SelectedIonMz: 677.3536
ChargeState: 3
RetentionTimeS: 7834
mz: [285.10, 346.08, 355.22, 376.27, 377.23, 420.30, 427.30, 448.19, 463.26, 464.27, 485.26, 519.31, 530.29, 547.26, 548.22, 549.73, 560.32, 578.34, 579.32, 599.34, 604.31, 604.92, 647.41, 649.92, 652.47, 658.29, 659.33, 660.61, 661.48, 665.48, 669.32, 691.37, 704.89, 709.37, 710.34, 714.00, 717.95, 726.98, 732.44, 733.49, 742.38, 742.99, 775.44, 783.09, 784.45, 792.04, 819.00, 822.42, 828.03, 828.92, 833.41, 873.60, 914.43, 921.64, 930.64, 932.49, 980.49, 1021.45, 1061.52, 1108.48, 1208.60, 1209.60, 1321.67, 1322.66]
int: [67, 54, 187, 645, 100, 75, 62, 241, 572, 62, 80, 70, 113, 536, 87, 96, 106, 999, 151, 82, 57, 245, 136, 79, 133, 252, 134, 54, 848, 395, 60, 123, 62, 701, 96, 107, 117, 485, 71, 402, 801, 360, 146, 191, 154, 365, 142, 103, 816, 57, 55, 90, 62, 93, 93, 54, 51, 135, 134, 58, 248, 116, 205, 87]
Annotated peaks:
- y1 +K(tmt), 376.27
- y2 +S, 463.26
- y3 +D, 578.34
- y4 +M, 709.37
- y4++, 355.22
- y5 +I, 822.42
- y6++ +F, 485.26
- y7++ +E, 549.73
- y8++ +V, 599.34
- y9++ +T, 649.92
- y11++ +AG, 714.00
- y12++ +G, 742.38
- y13++ +V, 792.04
- y14++ +Y, 873.60
- y15++ +N, 930.64
- y16++ +V, 980.49
- b3 +AVN, 285.10
- b4 +Y, 448.19
- b5 +V, 547.26
- b6 +G, 604.31
- b8 +AG, 732.44
- b9 +T, 833.41
- b10 +V, 932.49
- b11 +E, 1061.52
- b12 +F, 1208.60
- b12++, 604.92
- b13 +I, 1321.67
- b13++, 661.48
- b14++ +M, 726.98
- b15++ +D, 784.45
- b16++ +S, 828.03
- y3-H2O, 560.32
- y4-H2O, 691.37
- y10-H2O++, 669.32
- y11-H2O++, 704.89
- y12-H2O++, 733.49
- y13-H2O++, 783.09
- y15-H2O++, 921.64
- b5-NH3, 530.29
- b7-NH3, 658.29
- b10-H2O, 914.43
- b13-H2O++, 652.47
- b14-H2O++, 717.95
- b15-H2O++, 775.44
- b16-H2O++, 819.00
- a4, 420.30
- a5, 519.31
- y1 13C, 377.23
- y2 13C, 464.27
- b5 13C, 548.22
- y3 13C, 579.32
- b7-NH3 13C, 659.33
- y4 13C, 710.34
- b12 13C, 1209.60
- b13 13C, 1322.66
Potential peptides: {"AVNYVGAGTVEFIMDSK(tmt)": 0.99}
Theoretical neutral mass: 2029.0393 Da; Mass error: -0.2 ppm; Precursor neutral mass: 2029.039 Da; Stretches of unproven order: A7-G8

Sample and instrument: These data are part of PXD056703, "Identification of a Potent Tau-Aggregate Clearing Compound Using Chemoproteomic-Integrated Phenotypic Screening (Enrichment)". The sample originates from Homo sapiens. Sample conditions: strain: SH-SY5Y; material: cell lysate; extract: streptavidin enrichment of probe-labelled proteins. Digestion enzyme: trypsin. Instrument: Orbitrap Fusion Lumos (fragmentation by CID). Fragment masses are of low resolution, good to about 0.5 m/z.